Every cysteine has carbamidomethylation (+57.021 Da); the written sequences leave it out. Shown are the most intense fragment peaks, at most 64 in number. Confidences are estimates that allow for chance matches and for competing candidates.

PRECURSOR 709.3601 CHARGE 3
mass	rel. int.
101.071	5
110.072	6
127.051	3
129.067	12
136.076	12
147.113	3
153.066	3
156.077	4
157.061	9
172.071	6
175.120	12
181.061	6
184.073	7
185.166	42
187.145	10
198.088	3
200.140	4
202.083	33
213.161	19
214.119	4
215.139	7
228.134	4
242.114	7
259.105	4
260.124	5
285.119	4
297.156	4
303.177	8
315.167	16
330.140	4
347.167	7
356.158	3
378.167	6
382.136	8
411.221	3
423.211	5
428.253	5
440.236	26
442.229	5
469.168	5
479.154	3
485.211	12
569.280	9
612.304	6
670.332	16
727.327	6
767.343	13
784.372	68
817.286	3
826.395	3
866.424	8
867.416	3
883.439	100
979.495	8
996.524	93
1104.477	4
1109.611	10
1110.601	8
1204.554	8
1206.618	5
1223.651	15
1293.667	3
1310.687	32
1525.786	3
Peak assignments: 175.120 -> y1, 303.177 -> y2, 440.236 -> y3, 569.280 -> y4, 670.332 -> y5, 784.372 -> y6, 883.439 -> y7, 442.229 -> y7(2+), 996.524 -> y8, 1109.611 -> y9, 1223.651 -> y10, 1310.687 -> y11, 129.067 -> b2, 330.140 -> b4, 423.211 -> y3-NH3, 767.343 -> y6-NH3, 866.424 -> y7-NH3, 979.495 -> y8-NH3, 1206.618 -> y10-NH3, 1293.667 -> y11-NH3, 101.071 -> a2, 172.071 -> int GN, 184.073 -> int NS-H2O, 187.145 -> int TL-CO, 200.140 -> int NI-CO, 202.083 -> int NS, 214.119 -> int VN, 215.139 -> int TL, 228.134 -> int NI, 242.114 -> int SAT-H2O, 259.105 -> int GNS, 260.124 -> int SAT, 297.156 -> int LSN-H2O, 315.167 -> int LSN, 428.253 -> int LSNI, 110.072 -> immonium H
Sequence: AGNSNSATLSNIIVNTEHQR
Estimated confidence: high
Elemental formula: C86H144N30O33
Calculated mass: 2125.0512 Da
Precursor mass error: +3.4 ppm
Intensity explained: 75%
Bonds covered: 13 of 19
From protein: OmpA family protein (TPHV1_20129, A0A0B7GVL3)
Probably mixed in: VIVDYVDSNYTK [z=2] - 147.113 -> y1, 213.161 -> b2, 411.221 -> y3, 612.304 -> y5, 727.327 -> y6, 826.395 -> y7

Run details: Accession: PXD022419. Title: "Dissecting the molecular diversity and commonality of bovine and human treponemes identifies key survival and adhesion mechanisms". Recorded for this sample: material: cell pellet. Proteins were subjected to digestion with trypsin. Run on Q Exactive.